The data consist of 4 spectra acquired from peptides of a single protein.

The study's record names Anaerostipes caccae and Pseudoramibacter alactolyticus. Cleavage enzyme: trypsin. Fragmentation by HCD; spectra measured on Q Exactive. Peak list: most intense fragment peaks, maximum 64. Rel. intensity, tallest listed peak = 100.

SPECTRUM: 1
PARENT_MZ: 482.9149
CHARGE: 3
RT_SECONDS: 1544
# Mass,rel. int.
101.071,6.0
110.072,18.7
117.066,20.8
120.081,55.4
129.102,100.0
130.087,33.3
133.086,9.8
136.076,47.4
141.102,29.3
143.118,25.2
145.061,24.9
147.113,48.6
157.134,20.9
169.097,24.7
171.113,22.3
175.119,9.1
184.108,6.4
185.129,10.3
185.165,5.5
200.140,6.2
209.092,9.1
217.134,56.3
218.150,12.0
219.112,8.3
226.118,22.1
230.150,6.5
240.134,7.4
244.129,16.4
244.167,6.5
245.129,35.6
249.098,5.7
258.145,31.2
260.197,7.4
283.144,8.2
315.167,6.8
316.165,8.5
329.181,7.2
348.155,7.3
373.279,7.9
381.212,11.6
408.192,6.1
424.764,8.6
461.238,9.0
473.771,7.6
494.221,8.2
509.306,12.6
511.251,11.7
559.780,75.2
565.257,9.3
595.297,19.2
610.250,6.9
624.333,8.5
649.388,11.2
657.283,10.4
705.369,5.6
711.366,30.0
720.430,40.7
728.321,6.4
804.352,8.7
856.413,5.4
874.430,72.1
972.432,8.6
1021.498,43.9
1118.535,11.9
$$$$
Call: SGIAPFYSDKYAK
ID confidence: confident, 99%
Annotation: y1 (147.113); y2 (218.150); y3 (381.212); y4 (509.306); y5 (624.333); y6 (711.366); y7 (874.430); y8 (1021.498); y8^2+ (511.251); y9^2+ (559.780); y10^2+ (595.297); b2 (145.061); b3 (258.145); b4 (329.181); y1-H2O (129.102); y1-NH3 (130.087); y2-H2O (200.140); y7-H2O (856.413); b3-H2O (240.134); a2 (117.066); a3 (230.150); int. AP-CO (141.102); int. GI-CO (143.118); int. IA-CO (157.134); int. AP (169.097); int. GI (171.113); int. IA (185.129); int. PF-CO (217.134); int. PF (245.129); int. APF (316.165); int. PFY (408.192); int. YSDK (494.221); int. PFYSD (610.250); immonium F (120.081); immonium Y (136.076)
Another precursor seems to contribute: DKAFELLK, charge 2, m/z 482.28; its peaks: b2 (244.129); y2 (260.197); b3 (315.167); y3 (373.279); y5 (649.388); y6 (720.430)

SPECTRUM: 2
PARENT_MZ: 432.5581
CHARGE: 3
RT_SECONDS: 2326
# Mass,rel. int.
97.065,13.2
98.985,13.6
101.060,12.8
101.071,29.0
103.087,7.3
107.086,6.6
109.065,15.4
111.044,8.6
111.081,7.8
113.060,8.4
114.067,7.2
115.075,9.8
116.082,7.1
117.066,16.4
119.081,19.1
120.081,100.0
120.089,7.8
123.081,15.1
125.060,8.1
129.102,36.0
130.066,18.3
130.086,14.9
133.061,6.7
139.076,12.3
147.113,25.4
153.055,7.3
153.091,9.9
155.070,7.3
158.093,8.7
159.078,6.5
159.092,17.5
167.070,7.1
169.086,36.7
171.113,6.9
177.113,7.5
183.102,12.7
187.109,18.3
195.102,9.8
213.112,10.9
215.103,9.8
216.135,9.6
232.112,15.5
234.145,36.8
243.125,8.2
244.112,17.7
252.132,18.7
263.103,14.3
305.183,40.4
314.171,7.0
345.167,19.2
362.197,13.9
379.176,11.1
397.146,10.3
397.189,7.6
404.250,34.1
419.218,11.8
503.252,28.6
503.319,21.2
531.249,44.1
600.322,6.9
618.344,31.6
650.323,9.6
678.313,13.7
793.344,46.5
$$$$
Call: RMGWFDVVASK
ID confidence: confident, 99%
Annotation: y1 (147.113); y2 (234.145); y3 (305.183); y4 (404.250); y5 (503.319); y6 (618.344); b3 (345.167); b4 (531.249); b5 (678.313); b6 (793.344); y1-H2O (129.102); y1-NH3 (130.086); y2-H2O (216.135); a4 (503.252); a5 (650.323); int. VA (171.113); int. DV-CO (187.109); int. DV (215.103); int. FD (263.103); int. DVV (314.171); immonium F (120.081); immonium W (159.092)

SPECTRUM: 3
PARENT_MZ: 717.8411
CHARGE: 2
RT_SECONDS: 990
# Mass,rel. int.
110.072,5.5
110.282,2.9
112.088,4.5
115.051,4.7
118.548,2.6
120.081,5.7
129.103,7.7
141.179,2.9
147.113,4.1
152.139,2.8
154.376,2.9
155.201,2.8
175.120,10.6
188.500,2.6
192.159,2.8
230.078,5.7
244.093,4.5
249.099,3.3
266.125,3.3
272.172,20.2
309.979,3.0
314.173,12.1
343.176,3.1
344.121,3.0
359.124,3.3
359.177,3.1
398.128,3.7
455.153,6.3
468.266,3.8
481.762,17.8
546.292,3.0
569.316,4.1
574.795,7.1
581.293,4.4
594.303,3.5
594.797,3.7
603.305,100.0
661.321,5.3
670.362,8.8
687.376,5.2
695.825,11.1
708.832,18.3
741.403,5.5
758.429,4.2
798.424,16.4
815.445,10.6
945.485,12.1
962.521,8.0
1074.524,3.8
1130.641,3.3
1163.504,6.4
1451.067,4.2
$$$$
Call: GGDGGEFGATTGRPR
ID confidence: confident, 99%
Annotation: y1 (175.120); y2 (272.172); y7 (758.429); y8 (815.445); y9 (962.521); y9^2+ (481.762); y10^2+ (546.292); y11^2+ (574.795); y12^2+ (603.305); b2 (115.051); b3 (230.078); b5 (344.121); b13 (1163.504); y4-NH3 (468.266); y5-NH3 (569.316); y6-NH3 (670.362); y7-NH3 (741.403); y8-NH3 (798.424); y9-NH3 (945.485); y10-NH3 (1074.524); y12-H2O^2+ (594.303); y12-NH3^2+ (594.797); b6-H2O (455.153); prec-H2O^2+ (708.832); int. GGE (244.093); int. DGGE (359.124); immonium R-NH3 (112.088); immonium F (120.081)

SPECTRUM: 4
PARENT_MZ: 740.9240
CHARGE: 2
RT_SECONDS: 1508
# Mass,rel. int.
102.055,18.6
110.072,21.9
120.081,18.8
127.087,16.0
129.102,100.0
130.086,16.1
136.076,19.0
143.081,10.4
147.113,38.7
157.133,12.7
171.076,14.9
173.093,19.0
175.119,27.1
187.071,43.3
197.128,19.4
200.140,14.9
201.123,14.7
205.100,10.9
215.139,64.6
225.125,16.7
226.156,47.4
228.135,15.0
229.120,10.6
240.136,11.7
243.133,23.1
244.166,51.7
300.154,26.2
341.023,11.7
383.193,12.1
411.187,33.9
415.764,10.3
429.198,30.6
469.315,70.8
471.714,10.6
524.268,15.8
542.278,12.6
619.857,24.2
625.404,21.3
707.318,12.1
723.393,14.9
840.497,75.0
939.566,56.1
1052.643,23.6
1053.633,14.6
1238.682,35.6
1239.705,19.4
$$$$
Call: EIGEIVSQGVPKPK
ID confidence: confident, 99%
Annotation: y1 (147.113); y2 (244.166); y4 (469.315); y6 (625.404); y8 (840.497); y9 (939.566); y10 (1052.643); y12^2+ (619.857); b2 (243.133); b3 (300.154); b4 (429.198); b5 (542.278); y1-H2O (129.102); y1-NH3 (130.086); y2-H2O (226.156); b2-H2O (225.125); b4-H2O (411.187); b5-H2O (524.268); a1 (102.055); a2 (215.139); int. GE (187.071); int. VP (197.128)

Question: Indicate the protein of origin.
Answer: Adenylosuccinate synthetase (purA, B0MBL3, Anaerostipes caccae).

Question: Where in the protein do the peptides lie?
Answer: EIGEIVSQGVPKPK (81-94), SGIAPFYSDKYAK (129-141), GGDGGEFGATTGRPR (292-306), RMGWFDVVASK (307-317).

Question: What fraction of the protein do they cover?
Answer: 53 of 428 residues (12%).